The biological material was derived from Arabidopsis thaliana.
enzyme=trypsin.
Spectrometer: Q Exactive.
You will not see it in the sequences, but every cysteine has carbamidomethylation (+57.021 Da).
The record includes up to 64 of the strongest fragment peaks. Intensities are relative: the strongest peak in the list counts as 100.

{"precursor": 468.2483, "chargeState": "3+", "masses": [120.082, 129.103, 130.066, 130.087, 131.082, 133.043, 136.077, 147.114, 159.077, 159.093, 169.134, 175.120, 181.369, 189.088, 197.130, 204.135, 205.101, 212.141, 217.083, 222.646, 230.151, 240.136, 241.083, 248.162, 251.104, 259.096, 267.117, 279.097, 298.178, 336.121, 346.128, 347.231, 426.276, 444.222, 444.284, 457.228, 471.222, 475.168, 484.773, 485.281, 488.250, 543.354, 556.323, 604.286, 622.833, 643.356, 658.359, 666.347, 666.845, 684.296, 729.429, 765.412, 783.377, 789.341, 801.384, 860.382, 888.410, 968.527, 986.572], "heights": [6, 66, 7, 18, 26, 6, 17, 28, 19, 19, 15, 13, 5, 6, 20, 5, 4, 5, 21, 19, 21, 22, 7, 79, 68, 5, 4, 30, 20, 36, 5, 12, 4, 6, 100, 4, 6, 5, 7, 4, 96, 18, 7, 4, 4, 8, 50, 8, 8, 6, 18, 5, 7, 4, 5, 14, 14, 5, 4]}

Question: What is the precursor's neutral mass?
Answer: 1401.723 Da, where the mass equals 3 times (m/z − 1.00728).

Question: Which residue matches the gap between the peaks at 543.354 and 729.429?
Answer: Gap: 186.075 | Match: tryptophan (W) | Residue mass: 186.079

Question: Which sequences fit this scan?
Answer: ASEEEKWVPVTK
Est. probability: 99%

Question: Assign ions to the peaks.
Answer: 444.284: y4 | 248.162: y2 | 129.103: y1-H2O | 147.114: y1 | 131.082: a2 | 217.083: internal SE | 230.151: y2-H2O | 197.130: internal VP | 298.178: internal PVT | 159.077: b2 | 222.646: y4++ | 159.093: immonium W | 729.429: y6 | 130.087: y1-NH3 | 543.354: y5 | 169.134: internal VP-CO | 860.382: b7 | 347.231: y3 | 666.845: y11++ isotope | 666.347: y11++ | 241.083: internal EE-H2O | 471.222: b8-H2O++ | 189.088: internal SE-CO | 259.096: internal EE | 346.128: internal SEE | 475.168: internal SEEE | 426.276: y4-H2O | 986.572: y8 | 485.281: y8-NH3++ | 622.833: y10++

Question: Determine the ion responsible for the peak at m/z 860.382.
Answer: For m/z 860.382, the assignment is b7: the first 7 residues (ASEEEKW), charge 1+.

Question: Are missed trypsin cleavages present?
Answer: 1 found, after K6.

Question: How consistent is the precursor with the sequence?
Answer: Theoretical m/z 468.2453; mass error +6.5 ppm.